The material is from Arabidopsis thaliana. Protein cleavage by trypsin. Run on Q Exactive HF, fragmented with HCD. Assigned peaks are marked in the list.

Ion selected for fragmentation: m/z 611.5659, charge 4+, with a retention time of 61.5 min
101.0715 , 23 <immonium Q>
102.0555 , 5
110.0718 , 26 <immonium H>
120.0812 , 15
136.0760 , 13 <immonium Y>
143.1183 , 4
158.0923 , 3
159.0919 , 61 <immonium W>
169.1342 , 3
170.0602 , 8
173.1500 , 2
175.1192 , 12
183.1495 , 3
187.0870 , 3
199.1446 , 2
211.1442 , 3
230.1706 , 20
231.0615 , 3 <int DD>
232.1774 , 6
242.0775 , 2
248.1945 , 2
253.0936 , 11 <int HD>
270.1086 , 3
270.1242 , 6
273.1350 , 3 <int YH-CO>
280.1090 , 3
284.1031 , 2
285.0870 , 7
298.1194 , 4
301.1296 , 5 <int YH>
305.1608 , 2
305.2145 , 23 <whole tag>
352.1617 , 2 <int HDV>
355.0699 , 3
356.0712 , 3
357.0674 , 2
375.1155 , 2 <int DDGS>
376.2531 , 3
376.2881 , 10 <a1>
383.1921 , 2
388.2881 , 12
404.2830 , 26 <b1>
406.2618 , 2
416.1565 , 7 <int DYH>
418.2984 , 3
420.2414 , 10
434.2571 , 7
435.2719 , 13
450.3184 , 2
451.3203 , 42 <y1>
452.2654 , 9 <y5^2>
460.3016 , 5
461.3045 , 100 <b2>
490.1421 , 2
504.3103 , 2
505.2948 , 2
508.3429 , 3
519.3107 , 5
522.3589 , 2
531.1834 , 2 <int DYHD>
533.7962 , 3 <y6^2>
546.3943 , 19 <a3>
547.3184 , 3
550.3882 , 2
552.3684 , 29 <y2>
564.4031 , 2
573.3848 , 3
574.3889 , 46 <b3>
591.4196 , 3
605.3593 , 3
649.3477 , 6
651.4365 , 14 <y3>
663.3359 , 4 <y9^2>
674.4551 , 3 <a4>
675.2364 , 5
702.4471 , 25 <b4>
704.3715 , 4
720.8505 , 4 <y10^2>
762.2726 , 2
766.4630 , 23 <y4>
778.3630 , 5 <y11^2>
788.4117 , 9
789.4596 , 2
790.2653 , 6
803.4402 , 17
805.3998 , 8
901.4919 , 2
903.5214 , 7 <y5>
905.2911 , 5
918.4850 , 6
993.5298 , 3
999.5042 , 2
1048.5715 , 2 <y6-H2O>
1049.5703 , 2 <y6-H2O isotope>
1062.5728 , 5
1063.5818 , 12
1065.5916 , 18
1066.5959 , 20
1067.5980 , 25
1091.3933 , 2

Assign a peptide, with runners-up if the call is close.
[+304.2071]-VGIQWDDGSDYHDVTK[+304.2071], probability 99%

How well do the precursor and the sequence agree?
The deviation from the calculated m/z of 611.5651 is +1.3 ppm.